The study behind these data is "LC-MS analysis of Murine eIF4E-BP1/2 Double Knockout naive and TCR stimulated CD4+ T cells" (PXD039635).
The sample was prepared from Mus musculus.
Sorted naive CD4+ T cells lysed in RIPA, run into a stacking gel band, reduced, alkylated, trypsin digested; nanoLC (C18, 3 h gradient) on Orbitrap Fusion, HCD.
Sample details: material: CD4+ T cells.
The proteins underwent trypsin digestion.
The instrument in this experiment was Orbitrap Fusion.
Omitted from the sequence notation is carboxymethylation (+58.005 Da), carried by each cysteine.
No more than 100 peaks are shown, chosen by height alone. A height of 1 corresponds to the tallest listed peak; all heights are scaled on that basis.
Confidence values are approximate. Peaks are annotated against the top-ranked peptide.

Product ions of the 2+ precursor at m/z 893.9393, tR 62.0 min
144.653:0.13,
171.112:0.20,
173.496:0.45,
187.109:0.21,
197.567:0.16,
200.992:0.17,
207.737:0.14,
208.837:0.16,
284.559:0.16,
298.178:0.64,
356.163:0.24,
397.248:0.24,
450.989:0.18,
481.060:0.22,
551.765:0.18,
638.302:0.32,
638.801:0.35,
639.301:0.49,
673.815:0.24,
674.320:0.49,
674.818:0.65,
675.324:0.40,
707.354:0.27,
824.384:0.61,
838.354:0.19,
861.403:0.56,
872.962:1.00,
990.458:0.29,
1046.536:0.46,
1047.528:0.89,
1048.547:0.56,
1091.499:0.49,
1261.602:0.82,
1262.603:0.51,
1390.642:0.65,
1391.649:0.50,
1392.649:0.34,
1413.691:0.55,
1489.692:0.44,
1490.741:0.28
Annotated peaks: 1261.60 y11; 1390.64 y12; 298.18 b3; 861.40 y7; 1262.60 y11 M+1; 1391.65 y12 M+1; 1091.50 y9; 1392.65 y12 M+2; 397.25 b4; 171.11 a2
What it could be:
1. TPVVEGLTEGEEEELR | 0.90
PTMs: none
Molecular formula: C75H123N19O31
Share of listed intensity explained: 31%
Cleavages seen: 5 of 15
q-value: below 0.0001
Protein: Tumor protein D54 (Tpd52l2, Q9CYZ2)
Residues: 35-50
Protein's organism: Mus musculus
Measured neutral mass: 1785.864 Da
Stretches of unproven order: T1-V3, G6-L7, T8-E9, G10-R16